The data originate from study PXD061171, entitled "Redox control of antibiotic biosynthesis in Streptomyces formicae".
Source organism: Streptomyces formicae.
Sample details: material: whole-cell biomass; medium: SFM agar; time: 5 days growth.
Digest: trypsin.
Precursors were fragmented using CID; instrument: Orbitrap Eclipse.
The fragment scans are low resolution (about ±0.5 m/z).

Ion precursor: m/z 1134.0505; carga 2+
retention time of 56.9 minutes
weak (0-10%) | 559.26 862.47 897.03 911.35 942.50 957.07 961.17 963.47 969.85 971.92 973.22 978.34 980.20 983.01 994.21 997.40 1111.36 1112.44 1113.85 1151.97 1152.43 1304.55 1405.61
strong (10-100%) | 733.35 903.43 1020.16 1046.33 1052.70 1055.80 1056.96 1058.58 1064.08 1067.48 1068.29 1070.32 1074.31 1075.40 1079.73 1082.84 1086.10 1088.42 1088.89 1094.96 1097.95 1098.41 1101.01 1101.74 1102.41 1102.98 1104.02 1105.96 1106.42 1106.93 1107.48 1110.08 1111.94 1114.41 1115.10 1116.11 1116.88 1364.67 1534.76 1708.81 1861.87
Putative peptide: (tmtpro)-TVLDETASAGDSAGEPTDAR (90%)
Formula: C86[13C]7H152N24[15N]2O39; Cleavages seen: 7 of 19; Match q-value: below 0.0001; Protein: Acetyl-coenzyme A carboxyl transferase alpha chain (KY5_5712, A0A291QG11); Protein positions: 2-21; Species: Streptomyces formicae; Precursor neutral mass: 2266.086 Da; Order taken from the database: V2-D4, A7-A9, G10-D11, S12-E15, P16-R20
Ions assigned: y5 at 559.26, b4 at 733.35, b5 at 862.47, y9 at 903.43, b6 at 963.47, y11 at 1075.40, y14 at 1304.55, b11 at 1364.67, y15 at 1405.61, y16 at 1534.76, b15 at 1708.81, y19 at 1861.87